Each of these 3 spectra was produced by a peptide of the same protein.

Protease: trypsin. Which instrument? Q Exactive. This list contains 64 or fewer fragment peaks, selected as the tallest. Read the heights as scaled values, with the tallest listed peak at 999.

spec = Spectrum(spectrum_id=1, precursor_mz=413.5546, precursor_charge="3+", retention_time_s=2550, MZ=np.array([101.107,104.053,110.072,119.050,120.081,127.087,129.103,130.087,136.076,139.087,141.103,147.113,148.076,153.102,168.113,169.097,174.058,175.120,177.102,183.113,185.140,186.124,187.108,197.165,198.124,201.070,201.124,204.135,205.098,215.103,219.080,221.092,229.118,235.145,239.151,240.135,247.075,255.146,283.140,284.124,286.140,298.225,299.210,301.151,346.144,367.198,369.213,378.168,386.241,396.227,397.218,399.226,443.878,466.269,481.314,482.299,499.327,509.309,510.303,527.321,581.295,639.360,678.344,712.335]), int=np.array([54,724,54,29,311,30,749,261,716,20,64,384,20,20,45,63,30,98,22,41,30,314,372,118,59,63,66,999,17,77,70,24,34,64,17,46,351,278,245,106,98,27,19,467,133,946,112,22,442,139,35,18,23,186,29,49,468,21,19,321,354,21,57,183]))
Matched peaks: y1+ +K = 147.11, y2+ +G = 204.14, y3+ +Y = 367.20, y4+ +V = 466.27, y5+ +D = 581.30, y6+ +M = 712.34, b2+ +KG = 186.12, b3+ +D = 301.15, b5+ +LI = 527.32, y1-H2O+ = 129.10, y1-NH3+ = 130.09, y2-NH3+ = 187.11, b2-H2O+ = 168.11, b2-NH3+ = 169.10, b3-H2O+ = 283.14, b3-NH3+ = 284.12, b4-H2O+ = 396.23, b5-H2O+ = 509.31, a1+ = 101.11, a5+ = 499.33, internal DL-CO = 201.12, internal DV = 215.10, internal MD-CO = 219.08, internal YG = 221.09, internal DL = 229.12, internal MD = 247.08, internal GDL = 286.14, internal MDV = 346.14, internal DVY = 378.17, internal GDLI = 399.23, imm(M) = 104.05, imm(Y) = 136.08
Top candidate: KGDLIMDVYGK
Confidence in the match: confident, 99%

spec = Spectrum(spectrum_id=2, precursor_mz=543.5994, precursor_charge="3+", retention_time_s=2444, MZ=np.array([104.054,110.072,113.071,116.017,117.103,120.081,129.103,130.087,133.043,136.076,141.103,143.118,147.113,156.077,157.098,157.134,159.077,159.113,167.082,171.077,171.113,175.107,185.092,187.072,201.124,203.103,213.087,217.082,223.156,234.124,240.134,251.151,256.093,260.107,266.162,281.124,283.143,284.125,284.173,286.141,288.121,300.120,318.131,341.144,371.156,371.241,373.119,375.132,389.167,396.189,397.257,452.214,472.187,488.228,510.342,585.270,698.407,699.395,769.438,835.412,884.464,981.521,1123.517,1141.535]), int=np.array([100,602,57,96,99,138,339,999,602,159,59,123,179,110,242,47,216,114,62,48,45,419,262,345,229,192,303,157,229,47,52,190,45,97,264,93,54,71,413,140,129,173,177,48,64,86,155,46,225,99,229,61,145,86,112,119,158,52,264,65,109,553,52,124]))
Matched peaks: y1+ +K = 147.11, y2+ +H = 284.17, y3+ +L = 397.26, y4+ +I = 510.34, y6+ +GM = 698.41, y7+ +A = 769.44, y8+ +D = 884.46, y9+ +P = 981.52, b2+ +TT = 203.10, b3+ +D = 318.13, b4+ +A = 389.17, y1-H2O+ = 129.10, y1-NH3+ = 130.09, y2-H2O+ = 266.16, b2-H2O+ = 185.09, b3-H2O+ = 300.12, b4-H2O+ = 371.16, a2+ = 175.11, internal AV-CO = 143.12, internal DA-CO = 159.08, internal AV = 171.11, internal DA = 187.07, internal PD = 213.09, internal TD = 217.08, internal LH-CO = 223.16, internal LH = 251.15, internal VC(cam) = 260.11, internal PDA = 284.13, internal DAV = 286.14, internal TDA = 288.12, internal PDAG = 341.14, internal C(cam)PD = 373.12, internal DAGM = 375.13, internal VC(cam)PD = 472.19, internal PDAGMI = 585.27, imm(M) = 104.05, imm(H) = 110.07, imm(C(cam)) = 133.04
Top candidate: TTDAVC(cam)PDAGMILHK
Confidence in the match: confident, 99%

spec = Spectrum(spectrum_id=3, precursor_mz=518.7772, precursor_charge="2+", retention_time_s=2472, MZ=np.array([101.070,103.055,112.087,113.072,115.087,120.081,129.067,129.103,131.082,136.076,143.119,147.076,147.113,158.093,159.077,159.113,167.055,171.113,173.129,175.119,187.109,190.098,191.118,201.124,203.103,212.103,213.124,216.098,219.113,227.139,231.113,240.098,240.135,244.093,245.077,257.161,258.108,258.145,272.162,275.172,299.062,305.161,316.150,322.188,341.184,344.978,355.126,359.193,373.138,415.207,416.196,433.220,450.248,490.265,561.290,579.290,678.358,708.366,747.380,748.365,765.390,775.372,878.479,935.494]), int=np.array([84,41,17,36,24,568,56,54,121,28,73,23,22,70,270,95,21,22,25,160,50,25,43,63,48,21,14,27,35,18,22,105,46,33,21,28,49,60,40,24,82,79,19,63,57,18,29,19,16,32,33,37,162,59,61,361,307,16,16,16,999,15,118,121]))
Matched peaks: y1+ +R = 175.12, y2+ +F = 322.19, y3+ +Q = 450.25, y4+ +E = 579.29, y5+ +V = 678.36, y6+ +S = 765.39, y7+ +L = 878.48, y8+ +G = 935.49, b2+ +TG = 159.08, b3+ +L = 272.16, b4+ +S = 359.19, y1-NH3+ = 158.09, y2-NH3+ = 305.16, y3-NH3+ = 433.22, y6-H2O+ = 747.38, y6-NH3+ = 748.37, b4-H2O+ = 341.18, a2+ = 131.08, internal GL-CO = 143.12, internal SV-CO = 159.11, internal GL = 171.11, internal LS-CO = 173.13, internal SV = 187.11, internal LS = 201.12, internal EQ-H2O = 240.10, internal GLS-H2O = 240.14, internal EQ = 258.11, internal GLS = 258.15, internal SVE = 316.15, imm(Q) = 101.07, imm(R-NH3) = 112.09, imm(F) = 120.08
Top candidate: TGLSVEQFR
Confidence in the match: confident, 99%

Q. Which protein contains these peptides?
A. thymidine phosphorylase (HMPREF9195_00542, A0AA87TFQ6, Treponema medium).

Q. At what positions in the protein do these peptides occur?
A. TGLSVEQFR (137-145), TTDAVCPDAGMILHK (373-387), KGDLIMDVYGK (395-405).

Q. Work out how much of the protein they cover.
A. Coverage by residue: 35 of 443 (8%).